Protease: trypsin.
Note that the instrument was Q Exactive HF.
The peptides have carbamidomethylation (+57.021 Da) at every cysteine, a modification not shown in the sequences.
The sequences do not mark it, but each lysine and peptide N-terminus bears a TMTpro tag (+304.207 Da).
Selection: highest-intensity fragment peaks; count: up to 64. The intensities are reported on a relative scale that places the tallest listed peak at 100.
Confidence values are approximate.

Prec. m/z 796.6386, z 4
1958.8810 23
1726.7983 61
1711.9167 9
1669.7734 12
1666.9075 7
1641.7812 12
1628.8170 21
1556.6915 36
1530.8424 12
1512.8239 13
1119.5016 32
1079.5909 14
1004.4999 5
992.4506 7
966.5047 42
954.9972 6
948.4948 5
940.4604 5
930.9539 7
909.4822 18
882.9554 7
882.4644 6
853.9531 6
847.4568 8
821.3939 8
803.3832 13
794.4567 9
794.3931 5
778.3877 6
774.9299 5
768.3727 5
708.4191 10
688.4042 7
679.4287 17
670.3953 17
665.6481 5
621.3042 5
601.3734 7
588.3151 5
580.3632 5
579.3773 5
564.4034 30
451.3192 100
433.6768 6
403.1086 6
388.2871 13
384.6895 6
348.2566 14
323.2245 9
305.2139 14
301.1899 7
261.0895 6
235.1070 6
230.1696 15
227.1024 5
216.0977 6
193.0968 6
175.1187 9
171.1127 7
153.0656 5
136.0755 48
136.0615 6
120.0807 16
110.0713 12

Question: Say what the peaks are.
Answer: 451.3192 [y1], 564.4034 [y2], 679.4287 [y3], 794.4567 [y4], 909.4822 [y5], 966.5047 [y6], 1079.5909 [y7], 433.6768 [b4(2+)], 1119.5016 [b6], 1556.6915 [b11], 1669.7734 [b12], 1726.7983 [b13], 948.4948 [y6-18], 601.3734 [b3-98], 301.1899 [b3-98(2+)], 768.3727 [b4-98], 384.6895 [b4-98(2+)], 1628.8170 [b13-98], 1958.8810 [b15-18], 1641.7812 [a12], 171.1127 [GL internal], 216.0977 [SQ internal], 227.1024 [PE internal], 403.1086 [GDDD internal], 136.0755 [imm(Y)], 305.2139 [tag ion]

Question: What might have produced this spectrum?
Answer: RGT(ph)S(ph)PRPPEGGLGYSQLGDDDLK, probability 98%

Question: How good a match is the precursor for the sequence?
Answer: By calculation the m/z is 796.6397, which means an error of -1.3 ppm.

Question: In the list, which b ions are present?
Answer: b4, b6, b11, b12 and b13.

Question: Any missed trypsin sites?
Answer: 1 skipped, after R1.

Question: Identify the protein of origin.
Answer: Cyclin-dependent kinase 11B (Cdk11b, D4A3G2), residues 738 to 760.